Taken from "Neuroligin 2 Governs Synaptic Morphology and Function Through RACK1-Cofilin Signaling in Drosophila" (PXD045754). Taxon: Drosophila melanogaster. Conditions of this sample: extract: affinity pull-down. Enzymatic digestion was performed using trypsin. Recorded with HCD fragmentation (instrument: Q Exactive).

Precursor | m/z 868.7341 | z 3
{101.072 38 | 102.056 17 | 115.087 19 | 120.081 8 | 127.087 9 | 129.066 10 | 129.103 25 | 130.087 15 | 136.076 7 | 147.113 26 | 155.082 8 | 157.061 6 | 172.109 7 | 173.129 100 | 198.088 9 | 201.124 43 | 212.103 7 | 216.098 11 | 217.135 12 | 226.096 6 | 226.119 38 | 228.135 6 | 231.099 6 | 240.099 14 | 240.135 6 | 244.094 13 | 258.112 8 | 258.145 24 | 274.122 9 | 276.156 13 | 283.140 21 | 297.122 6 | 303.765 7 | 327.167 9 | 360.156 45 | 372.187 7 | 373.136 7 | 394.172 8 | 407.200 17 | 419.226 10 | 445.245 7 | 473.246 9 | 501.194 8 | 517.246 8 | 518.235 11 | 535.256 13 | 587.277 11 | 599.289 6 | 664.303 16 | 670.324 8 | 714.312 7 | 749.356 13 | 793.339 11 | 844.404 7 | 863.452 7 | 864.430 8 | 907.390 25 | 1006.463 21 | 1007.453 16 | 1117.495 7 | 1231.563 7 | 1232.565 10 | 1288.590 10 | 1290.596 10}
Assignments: 147.113 [y1 +K] | 276.156 [y2 +E] | 407.200 [y3 +M] | 535.256 [y4 +Q] | 664.303 [y5 +E] | 793.339 [y6 +E] | 907.390 [y7 +N] | 1006.463 [y8 +V] | 1231.563 [y10 +PQ] | 1288.590 [y11 +G] | 201.124 [b2 +TV] | 258.145 [b3 +G] | 372.187 [b4 +N] | 844.404 [b8] | 129.103 [y1-H2O] | 130.087 [y1-NH3] | 517.246 [y4-H2O] | 518.235 [y4-NH3] | 1117.495 [y9-NH3] | 240.135 [b3-H2O] | 599.289 [b6-NH3] | 714.312 [b7-NH3] | 173.129 [a2] | 127.087 [internal GP-CO] | 155.082 [internal GP] | 198.088 [internal NT-H2O] | 212.103 [internal NP] | 216.098 [internal NT] | 226.119 [internal PQ] | 228.135 [internal LN] | 231.099 [internal TE] | 244.094 [internal NE] | 283.140 [internal QGP] | 360.156 [internal PFD] | 373.136 [internal NEE] | 501.194 [internal NEEQ] | 101.072 [Q immonium] | 102.056 [E immonium] | 120.081 [F immonium] | 1232.565 [y10 iso1]
Proposed sequence: TVGNPFDLNTEQGPQVNEEQMEK (prob. 0.99)
PTMs: none
Formula: C109H170N30O42S
Precursor error: -0.2 ppm
Bonds covered: 14 of 22
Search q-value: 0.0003
Precursor neutral mass: 2603.180 Da
Residues whose order the peaks leave open: T1-V2, P5-L8, N9-Q12, P14-Q15